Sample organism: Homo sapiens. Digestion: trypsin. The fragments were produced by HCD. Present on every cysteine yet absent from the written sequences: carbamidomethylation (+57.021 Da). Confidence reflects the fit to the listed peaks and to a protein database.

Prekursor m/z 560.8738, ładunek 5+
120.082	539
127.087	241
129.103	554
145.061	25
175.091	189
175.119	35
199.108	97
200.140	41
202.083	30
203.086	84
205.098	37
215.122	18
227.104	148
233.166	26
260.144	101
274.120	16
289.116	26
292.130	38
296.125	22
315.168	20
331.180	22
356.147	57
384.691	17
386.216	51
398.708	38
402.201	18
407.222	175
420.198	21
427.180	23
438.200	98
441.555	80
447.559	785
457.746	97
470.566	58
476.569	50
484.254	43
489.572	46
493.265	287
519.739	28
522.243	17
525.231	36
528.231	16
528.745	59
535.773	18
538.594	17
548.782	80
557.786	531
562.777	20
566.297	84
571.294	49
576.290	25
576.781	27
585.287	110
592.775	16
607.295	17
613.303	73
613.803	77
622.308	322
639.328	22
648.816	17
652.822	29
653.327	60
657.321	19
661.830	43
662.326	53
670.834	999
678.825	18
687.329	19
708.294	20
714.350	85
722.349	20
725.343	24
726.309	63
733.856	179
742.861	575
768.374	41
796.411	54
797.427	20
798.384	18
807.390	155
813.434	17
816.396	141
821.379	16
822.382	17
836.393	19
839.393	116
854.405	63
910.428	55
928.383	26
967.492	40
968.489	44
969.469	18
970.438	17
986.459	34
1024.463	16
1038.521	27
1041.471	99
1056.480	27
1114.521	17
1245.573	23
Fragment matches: y1 +R 175.12, y3 +PN 386.22, y7 813.43, y7^2 407.22, y8^2 +T 457.75, y9^2 +A 493.27, y10^2 +E 557.79, y11^2 +E 622.31, y12^2 +P 670.83, y12^3 447.56, y13^2 +S 714.35, y13^3 476.57, y14^2 +G 742.86, y15^2 +F 816.40, b2 +AM 203.09, b3 +K 331.18, b7 639.33, b8 +E 768.37, b8^2 384.69, b11 +SSN 1056.48, b11^2 528.75, b12^2 +L 585.29, b14^2 +FG 687.33, y7-17 796.41, y7-17^2 398.71, y9-17 968.49, y9-18^2 484.25, y10-18^2 548.78, y11-18^2 613.30, y12-18^2 661.83, y12-17^2 662.33, y14-18^2 733.86, y15-18^2 807.39, b11-18^2 519.74, b14-17^2 678.83, a2 175.09, int(GS) 145.06, int(TP) 199.11, int(SN) 202.08, int(FG) 205.10, int(PE) 227.10, int(MK) 260.14, int(FGS-18) 274.12, int(SSN) 289.12, int(FGS) 292.13, int(SNL) 315.17, int(PEE) 356.15, int(SSNL) 402.20, int(PEEA) 427.18, int(PPGGE) 438.20, int(PPGGES) 525.23, int(PEEAT) 528.23, imm. F 120.08, y11-18^2+i 613.80
Match: AMKPPGGESSNLFGSPEEATPSSRPNR - very high, 99%
Mods: none
Theoretical neutral mass: 2799.3246 Da
Precursor error: +2.9 ppm
Matched intensity: 75%
Protein match: Jupiter microtubule associated homolog 2 (JPT2, Q9H910)
Location: 16-42
Stretches of unproven order: A1-M2, P4-G7, S9-N11, P21-R24, P25-N26